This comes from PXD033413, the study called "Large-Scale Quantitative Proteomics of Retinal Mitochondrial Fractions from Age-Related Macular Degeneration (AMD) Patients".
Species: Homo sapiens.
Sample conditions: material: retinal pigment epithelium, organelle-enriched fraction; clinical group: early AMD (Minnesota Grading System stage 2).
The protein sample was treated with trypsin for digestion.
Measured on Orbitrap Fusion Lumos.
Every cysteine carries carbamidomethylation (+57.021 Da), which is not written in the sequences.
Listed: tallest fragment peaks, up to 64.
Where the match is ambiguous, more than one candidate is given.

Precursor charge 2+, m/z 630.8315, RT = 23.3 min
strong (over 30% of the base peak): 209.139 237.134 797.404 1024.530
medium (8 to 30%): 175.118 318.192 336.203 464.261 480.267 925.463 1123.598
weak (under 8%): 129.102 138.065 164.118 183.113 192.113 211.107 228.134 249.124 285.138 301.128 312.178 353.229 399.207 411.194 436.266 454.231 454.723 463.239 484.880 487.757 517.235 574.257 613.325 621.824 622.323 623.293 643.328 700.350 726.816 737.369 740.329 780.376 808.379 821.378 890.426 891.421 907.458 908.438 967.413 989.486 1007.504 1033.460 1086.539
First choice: HVVQPGYPAHR
Confidence in the match: 0.99
PTMs: none
Monoisotopic mass: 1259.6523 Da
Backbone bonds with an ion: 9 of 10
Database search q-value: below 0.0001
Protein: Dephospho-CoA kinase domain-containing protein (DCAKD, Q8WVC6)
Position in protein: 37-47
Protein's organism: Homo sapiens
Neutral mass: 1259.648 Da
Assignments:
| m/z | ion |
|---|---|
| 175.12 | y1 |
| 312.18 | y2 |
| 480.27 | y4 |
| 643.33 | y5 |
| 700.35 | y6 |
| 797.40 | y7 |
| 399.21 | y7++ |
| 925.46 | y8 |
| 463.24 | y8++ |
| 1024.53 | y9 |
| 1123.60 | y10 |
| 237.13 | b2 |
| 336.20 | b3 |
| 464.26 | b4 |
| 1086.54 | b10 |
| 780.38 | y7-NH3 |
| 908.44 | y8-NH3 |
| 454.72 | y8-NH3++ |
| 1007.50 | y9-NH3 |
| 318.19 | b3-H2O |
| 209.14 | a2 |
| 436.27 | a4 |
| 621.82 | parent-H2O++ |
| 622.32 | parent-NH3++ |
| 228.13 | internal VQ |
| 623.29 | internal PGYPAH |